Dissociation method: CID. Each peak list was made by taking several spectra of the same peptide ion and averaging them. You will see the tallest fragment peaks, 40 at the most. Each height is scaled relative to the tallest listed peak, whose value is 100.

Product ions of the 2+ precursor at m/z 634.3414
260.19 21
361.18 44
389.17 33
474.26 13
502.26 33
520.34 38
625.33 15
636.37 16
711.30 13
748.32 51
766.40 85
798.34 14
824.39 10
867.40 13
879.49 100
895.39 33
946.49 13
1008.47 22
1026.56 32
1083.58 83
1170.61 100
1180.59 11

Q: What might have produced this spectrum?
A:
1. PSGFLMDFLLK, probability 0.99

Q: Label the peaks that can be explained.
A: 260.19 y2; 520.34 y4; 766.40 y6; 879.49 y7; 1026.56 y8; 1083.58 y9; 1170.61 y10; 389.17 b4; 502.26 b5; 748.32 b7; 895.39 b8; 1008.47 b9; 361.18 a4; 474.26 a5; 867.40 a8; 625.33 precursor-H2O^2

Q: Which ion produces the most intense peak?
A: The ion y10 gives the peak at m/z 1170.61; it corresponds to the last 10 residues (SGFLMDFLLK), charge 1+.

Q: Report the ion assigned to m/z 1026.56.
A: The signal at m/z 1026.56 corresponds to y8, namely the last 8 residues (FLMDFLLK), charge 1+.